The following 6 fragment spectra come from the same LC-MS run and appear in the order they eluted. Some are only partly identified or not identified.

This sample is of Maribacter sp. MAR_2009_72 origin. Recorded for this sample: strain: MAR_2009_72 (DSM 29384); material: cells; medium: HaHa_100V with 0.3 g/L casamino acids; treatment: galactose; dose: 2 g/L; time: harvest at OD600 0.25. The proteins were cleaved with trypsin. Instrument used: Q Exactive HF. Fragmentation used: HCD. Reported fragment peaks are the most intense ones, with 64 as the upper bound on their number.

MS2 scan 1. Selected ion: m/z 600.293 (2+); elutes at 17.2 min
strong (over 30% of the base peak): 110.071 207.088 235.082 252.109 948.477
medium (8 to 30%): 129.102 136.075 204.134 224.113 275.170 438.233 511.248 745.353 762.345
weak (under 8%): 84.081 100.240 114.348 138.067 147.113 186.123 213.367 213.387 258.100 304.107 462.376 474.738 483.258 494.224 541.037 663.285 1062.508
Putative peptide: HNPGE(+14.02)NVYAGK
Confidence in the match: strong, 85%
Molecular formula: C52H78N16O17 | Bonds covered: 7 of 10 | Measured neutral mass: 1198.571 Da | Order taken from the database: P3-N6
Annotation:
mz,ion
84.08,immonium K-NH3
110.07,immonium H
129.10,y1-H2O
136.08,immonium Y
147.11,y1
186.12,y2-H2O
204.13,y2
224.11,a2
235.08,b2-NH3
252.11,b2
275.17,y3
438.23,y4
474.74,y9++
511.25,int PGE(+14.02)NV
663.29,b6
762.35,b7
948.48,y9
1062.51,y10

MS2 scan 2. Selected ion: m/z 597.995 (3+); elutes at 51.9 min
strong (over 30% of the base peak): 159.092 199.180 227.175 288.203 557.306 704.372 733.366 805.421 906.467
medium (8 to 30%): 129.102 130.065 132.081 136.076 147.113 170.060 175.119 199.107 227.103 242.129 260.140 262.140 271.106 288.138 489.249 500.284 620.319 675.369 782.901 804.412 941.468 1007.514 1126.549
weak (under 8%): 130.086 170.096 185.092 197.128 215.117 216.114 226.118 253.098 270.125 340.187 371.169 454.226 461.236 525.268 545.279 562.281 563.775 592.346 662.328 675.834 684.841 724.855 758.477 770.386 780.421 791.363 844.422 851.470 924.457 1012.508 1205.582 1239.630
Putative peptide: LIVPEINAHELTAQDK selected as M+1
Confidence in the match: very strong, 99%
Molecular formula: C79H131N21O26 | Bonds covered: 13 of 15 | Measured neutral mass: 1790.963 Da (M+1 peak) | Order taken from the database: A13-Q14
Annotation:
mz,ion
129.10,y1-H2O
130.09,y1-NH3
147.11,y1
199.18,a2
227.18,b2
262.14,y2
340.19,int PEI
454.23,int PEIN
461.24,y4
489.25,y13+++
525.27,int PEINA
562.28,y5
563.78,y10++
620.32,y11++
662.33,int PEINAH
675.37,y6
675.83,y12-H2O++
684.84,y12++
724.86,y13-NH3++
733.37,y13++
782.90,y14++
804.41,y7
805.42,y7 13C
941.47,y8
1012.51,y9
1126.55,y10
1239.63,y11

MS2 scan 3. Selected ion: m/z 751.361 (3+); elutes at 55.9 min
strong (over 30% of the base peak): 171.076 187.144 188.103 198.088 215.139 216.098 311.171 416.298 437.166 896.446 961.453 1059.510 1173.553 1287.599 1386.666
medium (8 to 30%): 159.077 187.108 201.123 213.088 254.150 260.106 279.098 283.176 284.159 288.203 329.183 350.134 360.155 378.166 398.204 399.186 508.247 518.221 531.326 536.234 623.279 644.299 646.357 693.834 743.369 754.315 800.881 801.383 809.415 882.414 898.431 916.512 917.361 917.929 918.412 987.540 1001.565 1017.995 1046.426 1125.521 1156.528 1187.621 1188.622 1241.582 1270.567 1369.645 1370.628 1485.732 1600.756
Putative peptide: NTLSAYDVVNNYSYDDLRK selected as M+2
Confidence in the match: very strong, 99%
Molecular formula: C98H148N26O35 | Bonds covered: 15 of 18 | Measured neutral mass: 2251.061 Da (M+2 peak) | Order taken from the database: N1-T2, L17-K19
Annotation:
mz,ion
159.08,int SA
187.14,int TL-CO
188.10,a2
198.09,b2-H2O
201.12,int LS
215.14,int TL
216.10,b2
279.10,int YD
311.17,b3-H2O
329.18,b3
350.13,int AYD
378.17,int YDV
398.20,b4-H2O
399.19,b4-NH3
416.30,y3
437.17,int SAYD
531.33,y4
644.30,y10++
646.36,y5
693.83,y11++
743.37,y12++
800.88,y13++
801.38,y13++ 13C
809.42,y6
882.41,y14++
896.45,y7
917.93,y15++
961.45,y16++
1018.00,y17++
1059.51,y8
1156.53,y9-NH3
1173.55,y9
1270.57,y10-NH3
1287.60,y10
1369.65,y11-NH3
1386.67,y11
1485.73,y12
1600.76,y13

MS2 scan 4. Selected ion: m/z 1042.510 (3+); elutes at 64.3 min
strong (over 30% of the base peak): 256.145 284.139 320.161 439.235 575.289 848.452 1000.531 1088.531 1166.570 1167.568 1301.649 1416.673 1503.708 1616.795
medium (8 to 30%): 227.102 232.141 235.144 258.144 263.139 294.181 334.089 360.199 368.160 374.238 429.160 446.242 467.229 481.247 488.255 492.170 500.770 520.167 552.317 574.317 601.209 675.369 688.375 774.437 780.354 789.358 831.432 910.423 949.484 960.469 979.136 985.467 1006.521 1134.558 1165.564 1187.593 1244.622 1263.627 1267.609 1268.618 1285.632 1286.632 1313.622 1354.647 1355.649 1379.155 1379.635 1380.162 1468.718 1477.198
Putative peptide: AVPVMSFEKAEHDFGTIEQ(+0.98)GTPQETVFK selected as M+2
Confidence in the match: weak, 50%
Other possibilities: AVPVMSFEKAEHDFGTIEQGTPQETVFK selected as M+3 [very weak, 35%]
Deamidation and a 13C precursor both add about 1 Da.
Measured neutral mass: 3124.508 Da (M+2 peak)
Annotation (first sequence):
mz,ion
294.18,y2
831.43,y7-NH3
848.45,y7
1006.52,y9
1313.62,y23++
1379.16,y24++
1477.20,y26++

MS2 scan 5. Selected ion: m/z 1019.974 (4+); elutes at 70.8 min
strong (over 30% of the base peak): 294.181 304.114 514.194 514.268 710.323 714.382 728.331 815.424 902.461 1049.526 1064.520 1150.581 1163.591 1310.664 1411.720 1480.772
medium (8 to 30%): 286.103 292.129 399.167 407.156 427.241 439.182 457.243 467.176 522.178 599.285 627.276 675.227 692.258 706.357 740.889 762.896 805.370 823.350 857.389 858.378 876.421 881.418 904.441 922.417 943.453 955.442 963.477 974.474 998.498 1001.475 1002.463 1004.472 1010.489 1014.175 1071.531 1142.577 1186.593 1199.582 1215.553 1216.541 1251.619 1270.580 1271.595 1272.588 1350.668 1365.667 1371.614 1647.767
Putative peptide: STDYQDLVTGNGYQTNHQIGVSGGSENTTFSTSIGYFK selected as M+3
Confidence in the match: weak, 55%
Other possibilities: STDYQDLVTGN(+0.98)GYQTNHQIGVSGGSENTTFSTSIGYFK selected as M+2 [very weak, 25%]; STDYQDLVTGNGYQTN(+0.98)HQIGVSGGSENTTFSTSIGYFK selected as M+2 [very weak, 5%]
Deamidation and a 13C precursor both add about 1 Da.
Measured neutral mass: 4075.867 Da (M+3 peak)
Annotation (first sequence):
mz,ion
286.10,b3-H2O
294.18,y2
304.11,b3
407.16,int DYQ
439.18,a4
457.24,y3
467.18,b4
514.27,y4
692.26,b6-H2O
714.38,y6
815.42,y7
823.35,b7
902.46,y8
922.42,b8
1049.53,y9
1150.58,y10
1251.62,y11
1365.67,y12

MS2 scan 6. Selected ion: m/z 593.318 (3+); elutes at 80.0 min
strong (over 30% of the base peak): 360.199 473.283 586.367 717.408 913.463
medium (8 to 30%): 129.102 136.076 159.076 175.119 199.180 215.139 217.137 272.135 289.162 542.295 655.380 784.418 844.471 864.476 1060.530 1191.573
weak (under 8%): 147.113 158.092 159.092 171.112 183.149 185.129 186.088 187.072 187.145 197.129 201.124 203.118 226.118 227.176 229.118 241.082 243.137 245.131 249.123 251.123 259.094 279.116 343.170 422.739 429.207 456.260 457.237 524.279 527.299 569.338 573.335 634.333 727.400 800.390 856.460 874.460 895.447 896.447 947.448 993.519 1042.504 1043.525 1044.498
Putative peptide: DANKLIEEFMLLANR selected as M+1
Confidence in the match: very strong, 99%
Molecular formula: C78H129N21O24S | Bonds covered: 12 of 14 | Measured neutral mass: 1776.932 Da (M+1 peak) | Order taken from the database: D1-A2, N3-K4
Annotation:
mz,ion
158.09,y1-NH3
159.08,a2
175.12,y1
185.13,int LA
186.09,int AN
187.07,b2
199.18,int LI-CO
217.14,int ML-CO
227.18,int LI
241.08,int EE-H2O
245.13,int ML
251.12,int FM-CO
259.09,int EE
272.14,y2-NH3
279.12,int FM
289.16,y2
343.17,y3-NH3
360.20,y3
429.21,b4
456.26,y4-NH3
457.24,b8++
473.28,y4
524.28,b5-H2O
542.30,b5
569.34,y5-NH3
586.37,y5
655.38,b6
717.41,y6
784.42,b7
864.48,y7
895.45,b8-H2O
896.45,b8-H2O 13C
913.46,b8
993.52,y8
1060.53,b9
1191.57,b10